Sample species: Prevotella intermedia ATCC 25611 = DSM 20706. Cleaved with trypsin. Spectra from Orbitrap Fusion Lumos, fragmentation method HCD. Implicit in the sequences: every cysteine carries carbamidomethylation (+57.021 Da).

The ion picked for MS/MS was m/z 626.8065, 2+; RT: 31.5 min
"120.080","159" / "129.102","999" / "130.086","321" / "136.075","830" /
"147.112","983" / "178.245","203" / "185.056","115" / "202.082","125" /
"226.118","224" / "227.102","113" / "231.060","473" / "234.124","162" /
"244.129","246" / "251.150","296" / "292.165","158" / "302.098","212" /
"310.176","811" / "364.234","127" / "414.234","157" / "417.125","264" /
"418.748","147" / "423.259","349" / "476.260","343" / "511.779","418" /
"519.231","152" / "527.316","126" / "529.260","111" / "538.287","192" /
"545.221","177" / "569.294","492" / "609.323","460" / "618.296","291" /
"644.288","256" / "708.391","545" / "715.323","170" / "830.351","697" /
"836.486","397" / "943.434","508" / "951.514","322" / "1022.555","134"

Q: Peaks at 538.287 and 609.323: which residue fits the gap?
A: The peaks are 71.036 apart, matching alanine (A) with residue mass 71.037.

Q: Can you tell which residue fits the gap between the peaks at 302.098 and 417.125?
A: Difference 115.027, in line with aspartate (D) (residue mass 115.027).

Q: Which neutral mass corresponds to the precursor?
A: 1251.598 Da, obtained as 2 × (m/z − 1.00728).

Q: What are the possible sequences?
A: {"N(deam)DADKVADIYK": "firm"}

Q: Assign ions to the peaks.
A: 129.102 = y1-H2O | 147.112 = y1 | 136.075 = imm. Y | 310.176 = y2 | 830.351 = b8 | 708.391 = y6 | 943.434 = b9 | 569.294 = y10 2+ | 231.060 = b2 | 609.323 = y5 | 511.779 = y9 2+ | 836.486 = y7 | 423.259 = y3 | 476.260 = y8 2+ | 951.514 = y8 | 130.086 = y1-NH3 | 618.296 = prec-NH3 2+ | 417.125 = b4 | 644.288 = b6 | 244.129 = int DK | 302.098 = b3 | 538.287 = y4 | 545.221 = b5 | 715.323 = b7 | 292.165 = y2-H2O | 414.234 = int ADKV | 418.748 = y7 2+ | 1022.555 = y9

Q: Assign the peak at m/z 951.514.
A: That's y8 at m/z 951.514, in other words the last 8 residues (DKVADIYK), charge 1+.

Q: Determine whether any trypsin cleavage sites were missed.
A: 1, C-terminal to K5.

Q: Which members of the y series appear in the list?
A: y1, y2, y3, y4, y5, y6, y7, y8, y9 and y10.

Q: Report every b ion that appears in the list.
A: b2, b3, b4, b5, b6, b7, b8 and b9.